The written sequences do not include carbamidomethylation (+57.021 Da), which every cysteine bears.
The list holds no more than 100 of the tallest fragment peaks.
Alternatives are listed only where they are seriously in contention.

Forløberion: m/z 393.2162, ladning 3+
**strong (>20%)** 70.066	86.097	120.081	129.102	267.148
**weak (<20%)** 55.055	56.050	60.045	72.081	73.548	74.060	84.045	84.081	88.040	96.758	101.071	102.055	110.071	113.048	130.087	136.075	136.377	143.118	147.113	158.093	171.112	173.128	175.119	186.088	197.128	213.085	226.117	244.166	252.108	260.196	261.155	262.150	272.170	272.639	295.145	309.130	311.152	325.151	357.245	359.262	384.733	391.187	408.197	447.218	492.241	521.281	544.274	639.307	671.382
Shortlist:
* NHGVILPDANK 99%
Monoisotopic mass: 1176.6251 Da | Intensity explained: 50% | Bond coverage: 8 of 10 | From protein: methylmalonate-semialdehyde dehydrogenase (CoA acylating) (TRIADDRAFT_36962, B3RL88) | Order not shown by the fragments: N1-H2, D8-A9
Ion assignments:
  70.066 P immonium
  72.081 V immonium
  74.060 y1(2+)
  84.081 K-NH3 immonium
  86.097 L/I immonium
  88.040 D immonium
  110.071 H immonium
  129.102 y1-H2O
  130.087 y1-NH3
  147.113 y1
  158.093 int AN-CO
  186.088 int AN
  213.085 int PD
  252.108 b2
  261.155 y2
  272.639 y5(2+)
  309.130 b3
  408.197 b4
  447.218 y4
  521.281 b5
  544.274 y5

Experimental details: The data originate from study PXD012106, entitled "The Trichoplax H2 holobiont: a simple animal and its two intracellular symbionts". Species of origin: Trichoplax sp. H2. Conditions of this sample: material: whole animals. Proteins were digested with trypsin. MS2 spectra: HCD, acquired on Q Exactive.